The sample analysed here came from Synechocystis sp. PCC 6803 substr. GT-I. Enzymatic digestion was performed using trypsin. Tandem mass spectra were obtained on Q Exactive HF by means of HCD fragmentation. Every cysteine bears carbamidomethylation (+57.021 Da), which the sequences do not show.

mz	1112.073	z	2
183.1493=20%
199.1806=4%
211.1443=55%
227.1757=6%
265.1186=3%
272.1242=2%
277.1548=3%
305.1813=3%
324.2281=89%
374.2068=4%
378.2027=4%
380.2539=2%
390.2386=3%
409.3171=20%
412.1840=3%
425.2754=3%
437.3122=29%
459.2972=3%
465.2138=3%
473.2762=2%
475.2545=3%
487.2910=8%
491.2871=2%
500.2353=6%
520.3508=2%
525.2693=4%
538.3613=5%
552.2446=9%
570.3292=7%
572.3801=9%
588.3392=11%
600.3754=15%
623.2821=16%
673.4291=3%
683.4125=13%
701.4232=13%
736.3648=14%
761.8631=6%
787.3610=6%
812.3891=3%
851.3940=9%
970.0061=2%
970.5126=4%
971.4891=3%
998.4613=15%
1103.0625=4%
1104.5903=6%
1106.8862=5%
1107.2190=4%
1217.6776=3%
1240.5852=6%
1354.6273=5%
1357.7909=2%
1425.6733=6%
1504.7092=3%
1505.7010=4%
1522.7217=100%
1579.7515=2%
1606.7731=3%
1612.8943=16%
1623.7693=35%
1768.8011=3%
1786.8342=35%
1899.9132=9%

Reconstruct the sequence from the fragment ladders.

The precursor appears at m/z 1112.073 with charge 2+; its neutral mass is 2222.131 Da.

y ions, from the C-terminus, starting at water plus a proton (19.018):
y ion 305.1813: +286.1635 = residues not identified by this step
y ion 465.2138: +160.0325 = C(+57.02)
y ion 552.2446: +87.0308 = S
y ion 623.2821: +71.0375 = A
y ion 736.3648: +113.0827 = L/I
y ion 851.3940: +115.0292 = D
y ion 998.4613: +147.0673 = F
y ion 1240.5852: +242.1239 = a gap, perhaps E + L/I, or K + N
y ion 1354.6273: +114.0421 = N
y ion 1425.6733: +71.0460 = A
y ion 1522.7217: +97.0484 = P
y ion 1623.7693: +101.0476 = T
y ion 1786.8342: +163.0649 = Y
y ion 1899.9132: +113.0790 = L/I
Difference between MH+ and the last y ion: 323.23 = residues not identified by this step

b ions: N-terminus first, starting mass one proton (1.007):
b2 211.1443: +210.1370 = a gap, perhaps L/I + P
b3 324.2281: +113.0838 = L/I
b4 437.3122: +113.0841 = L/I
b5 600.3754: +163.0632 = Y
b6 701.4232: +101.0478 = T

The steps fix [210.1370]LLYTPAN[242.1239]FDLASC[286.1635], where a mass stands for residues that they leave open. Mass does not tell L from I, so L stands for either.

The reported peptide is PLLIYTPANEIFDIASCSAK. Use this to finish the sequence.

- PL: calculated 210.137, observed 210.1370
- EI: calculated 242.127, observed 242.1239
- SAK: calculated 286.164, observed 286.1635
The peptide's calculated mass is 2222.129 Da.

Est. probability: 0.99
Fragment matches: y14+ at 1522.72, b3+ at 324.23, b2+ at 211.14, y16+ at 1786.83, y15+ at 1623.77, b4+ at 437.31, a2+ at 183.15, a4+ at 409.32, y6+ at 623.28, b5+ at 600.38, y9+ at 998.46, y7+ at 736.36, b6-H2O+ at 683.41, b6+ at 701.42, a5+ at 572.38, y5+ at 552.24, y8+ at 851.39, y17+ at 1899.91, y13+ at 1425.67, internal-LL at 227.18, y11+ at 1240.59, y14++ at 761.86, y12+ at 1354.63, internal-LL-CO at 199.18, y14-NH3+ at 1505.70, internal-PANEI at 525.27, p-H2O++ at 1103.06, internal-IYT at 378.20, internal-LIY at 390.24, y4+ at 465.21, y3+ at 305.18, internal-PANE at 412.18, y14-H2O+ at 1504.71, a6+ at 673.43, internal-YT at 265.12, internal-IYTP at 475.25, y15++ at 812.39, internal-IY at 277.15, internal-LIYT at 491.29